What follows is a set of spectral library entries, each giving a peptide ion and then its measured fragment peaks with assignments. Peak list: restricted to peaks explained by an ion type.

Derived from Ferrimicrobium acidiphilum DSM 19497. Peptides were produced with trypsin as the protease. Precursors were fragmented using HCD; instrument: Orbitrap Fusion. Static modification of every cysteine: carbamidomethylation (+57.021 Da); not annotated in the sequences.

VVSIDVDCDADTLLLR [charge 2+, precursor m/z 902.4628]
* (171.149, 19.3) <a2>
* (199.145, 20.3) <b2>
* (268.166, 12.0) <b3-H2O>
* (286.177, 13.9) <b3>
* (316.152, 15.8) <SID internal>
* (381.247, 11.0) <b4-H2O>
* (401.292, 11.5) <y3>
* (514.287, 21.3) <b5>
* (801.485, 19.7) <y7>
* (916.509, 22.5) <y8>
* (1076.543, 42.5) <y9>
* (1191.572, 97.0) <y10>
* (1290.633, 39.1) <y11>
* (1405.663, 100.0) <y12>
* (1605.771, 34.7) <y14>
How sure: very strong

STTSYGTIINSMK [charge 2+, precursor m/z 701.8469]
* (129.101, 1.6) <y1-H2O>
* (136.075, 7.3) <Y immonium>
* (161.092, 9.5) <a2>
* (171.076, 7.2) <b2-H2O>
* (189.087, 14.5) <b2>
* (272.124, 21.1) <b3-H2O>
* (290.135, 2.6) <b3>
* (359.156, 14.2) <b4-H2O>
* (365.185, 7.2) <y3>
* (377.166, 3.9) <b4>
* (479.229, 15.8) <y4>
* (504.764, 4.5) <y9-H2O++>
* (513.771, 3.0) <y9++>
* (522.220, 5.3) <b5-H2O>
* (592.314, 19.3) <y5>
* (598.804, 19.0) <y11-H2O++>
* (607.807, 4.7) <y11++>
* (692.844, 4.9) <p-H2O++>
* (705.396, 12.7) <y6>
* (793.371, 3.1) <b8-H2O>
* (806.444, 18.5) <y7>
* (845.457, 7.5) <y8-H2O>
* (863.467, 100.0) <y8>
* (1008.518, 4.8) <y9-H2O>
* (1026.531, 61.1) <y9>
* (1095.552, 6.2) <y10-H2O>
* (1113.561, 43.5) <y10>
* (1214.610, 31.4) <y11>
How sure: very strong

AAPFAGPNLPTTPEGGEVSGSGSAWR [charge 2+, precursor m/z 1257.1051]
* (175.119, 2.5) <y1>
* (316.165, 2.8) <APF internal>
* (325.187, 1.9) <PNL internal>
* (361.197, 1.5) <y2>
* (387.207, 2.7) <b4>
* (458.241, 5.5) <b5>
* (515.261, 6.9) <b6>
* (584.284, 1.9) <PFAGPN internal>
* (663.327, 2.5) <y6>
* (709.333, 3.5) <b8-NH3>
* (720.343, 2.4) <y7>
* (726.360, 3.5) <b8>
* (807.379, 7.6) <y8>
* (811.451, 4.3) <a9>
* (822.419, 9.8) <b9-NH3>
* (837.896, 4.1) <y17++>
* (839.444, 35.9) <b9>
* (906.446, 3.1) <y9>
* (999.983, 17.3) <y20++>
* (1028.491, 20.7) <y21++>
* (1037.549, 2.3) <b11>
* (1055.501, 1.8) <y22-NH3++>
* (1064.012, 9.0) <y22++>
* (1120.575, 3.4) <b12-H2O>
* (1138.591, 10.0) <b12>
* (1149.532, 7.9) <y12>
* (1177.071, 3.7) <y24-H2O++>
* (1177.566, 8.1) <y24-NH3++>
* (1186.072, 75.3) <y24++>
* (1221.586, 2.7) <y25++>
* (1248.108, 3.6) <p-H2O++>
* (1248.599, 9.2) <p-NH3++>
* (1375.626, 43.0) <y14>
* (1476.671, 10.4) <y15>
* (1656.747, 2.1) <y17-H2O>
* (1657.744, 2.4) <y17-NH3>
* (1674.773, 100.0) <y17>
* (1706.831, 2.5) <b18>
* (1787.863, 7.0) <y18>
* (1793.852, 1.8) <b19>
* (1998.937, 8.7) <y20>
How sure: very strong